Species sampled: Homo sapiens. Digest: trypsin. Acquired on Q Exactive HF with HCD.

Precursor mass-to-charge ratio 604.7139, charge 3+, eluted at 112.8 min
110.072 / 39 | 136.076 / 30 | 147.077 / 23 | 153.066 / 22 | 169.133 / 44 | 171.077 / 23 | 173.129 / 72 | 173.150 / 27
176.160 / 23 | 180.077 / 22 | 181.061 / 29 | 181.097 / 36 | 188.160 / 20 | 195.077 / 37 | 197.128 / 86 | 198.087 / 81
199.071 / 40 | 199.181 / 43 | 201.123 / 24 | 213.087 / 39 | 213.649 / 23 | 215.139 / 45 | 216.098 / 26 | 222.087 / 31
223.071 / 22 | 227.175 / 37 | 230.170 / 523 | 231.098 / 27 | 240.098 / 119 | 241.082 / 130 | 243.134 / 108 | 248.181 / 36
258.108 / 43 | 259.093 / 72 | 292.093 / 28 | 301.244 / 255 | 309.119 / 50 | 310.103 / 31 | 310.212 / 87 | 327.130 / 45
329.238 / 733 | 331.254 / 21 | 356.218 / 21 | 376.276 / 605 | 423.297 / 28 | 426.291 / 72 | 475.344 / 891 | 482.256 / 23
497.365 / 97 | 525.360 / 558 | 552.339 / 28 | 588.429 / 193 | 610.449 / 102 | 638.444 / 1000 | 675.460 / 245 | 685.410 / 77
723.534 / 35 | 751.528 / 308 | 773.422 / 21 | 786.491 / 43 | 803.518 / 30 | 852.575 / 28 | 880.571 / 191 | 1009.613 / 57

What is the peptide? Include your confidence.
[TMT6plex]-VPVLLEEQSIVK[TMT6plex] (99%)

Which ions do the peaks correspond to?
169.133: PV-CO internal, 173.129: SI-CO internal, 197.128: PV internal, 198.087: QS-H2O internal, 199.181: LL-CO internal, 201.123: SI internal, 215.139: LE-CO internal, 216.098: QS internal, 227.175: LL internal, 230.170: tag ion, 231.098: EE-CO internal, 240.098: EQ-H2O internal, 241.082: EE-H2O internal, 243.134: LE internal, 258.108: EQ internal, 259.093: EE internal, 301.244: a1, 310.212: PVL internal, 329.238: b1, 356.218: LLE internal, 376.276: y1, 423.297: PVLL internal, 426.291: b2, 475.344: y2, 497.365: a3, 525.360: b3, 552.339: PVLLE internal, 588.429: y3, 610.449: a4, 638.444: b4, 675.460: y4, 685.410: y10-NH3++, 723.534: a5, 751.528: b5, 786.491: y5-NH3, 803.518: y5, 852.575: a6, 880.571: b6, 1009.613: b7

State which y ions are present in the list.
y1, y2, y3, y4 and y5.